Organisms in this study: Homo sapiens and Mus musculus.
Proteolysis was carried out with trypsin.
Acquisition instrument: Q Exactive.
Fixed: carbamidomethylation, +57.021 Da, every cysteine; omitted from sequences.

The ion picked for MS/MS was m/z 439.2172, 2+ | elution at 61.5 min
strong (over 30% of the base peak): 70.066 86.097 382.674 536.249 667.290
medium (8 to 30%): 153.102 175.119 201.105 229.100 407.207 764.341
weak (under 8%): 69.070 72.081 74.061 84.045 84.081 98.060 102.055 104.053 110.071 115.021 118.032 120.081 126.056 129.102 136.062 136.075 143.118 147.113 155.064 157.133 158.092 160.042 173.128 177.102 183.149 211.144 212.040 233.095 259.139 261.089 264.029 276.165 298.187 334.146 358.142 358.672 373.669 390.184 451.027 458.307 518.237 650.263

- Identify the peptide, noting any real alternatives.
  IPMEMTR
Confidence in the match: 0.99

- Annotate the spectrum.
  y1: 175.119
y2: 276.165
y3: 407.207
y4: 536.249
y5: 667.290
y5^2: 334.146
y6: 764.341
y6^2: 382.674
b2: 211.144
y1-NH3: 158.092
y2-NH3: 259.139
y3-NH3: 390.184
y4-H2O: 518.237
y5-NH3: 650.263
y6-H2O^2: 373.669
a2: 183.149
PM-CO internal: 201.105
PM internal: 229.100
MT internal: 233.095
ME internal: 261.089
PME internal: 358.142
Imm-P: 70.066
Imm-T: 74.061
Imm-E-H2O: 84.045
Imm-L/I: 86.097
Imm-E: 102.055
Imm-M: 104.053